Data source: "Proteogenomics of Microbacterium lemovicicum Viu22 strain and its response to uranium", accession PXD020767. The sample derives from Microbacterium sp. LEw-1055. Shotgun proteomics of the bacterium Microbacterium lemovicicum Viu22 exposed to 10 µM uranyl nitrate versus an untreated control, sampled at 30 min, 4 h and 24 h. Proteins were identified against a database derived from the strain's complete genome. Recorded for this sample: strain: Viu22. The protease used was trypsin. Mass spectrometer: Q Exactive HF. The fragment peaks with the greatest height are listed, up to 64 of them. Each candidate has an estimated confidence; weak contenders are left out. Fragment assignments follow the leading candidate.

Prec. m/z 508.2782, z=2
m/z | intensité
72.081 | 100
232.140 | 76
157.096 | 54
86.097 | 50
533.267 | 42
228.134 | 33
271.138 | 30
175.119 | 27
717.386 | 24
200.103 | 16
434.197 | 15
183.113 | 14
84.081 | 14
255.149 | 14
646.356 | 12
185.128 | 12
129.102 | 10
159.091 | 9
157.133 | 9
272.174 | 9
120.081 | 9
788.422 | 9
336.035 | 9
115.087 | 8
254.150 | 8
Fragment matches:
- y1 +R, 175.119
- y2 +G, 232.140
- y4 +SD, 434.197
- y5 +V, 533.267
- y6 +L, 646.356
- y7 +A, 717.386
- y8 +A, 788.422
- b2 +VG, 157.096
- b3 +A, 228.134
- a2, 129.102
- int AL-CO, 157.133
- int AL, 185.128
- int GAA, 200.103
- int GAAA, 271.138
- imm V, 72.081
- imm L/I, 86.097
Possible identities:
#1 VGAAALVSDGR	confident, 99%
PTMs: none | Error: -3.9 ppm | Share of listed intensity explained: 85% | Measured neutral mass: 1014.542 Da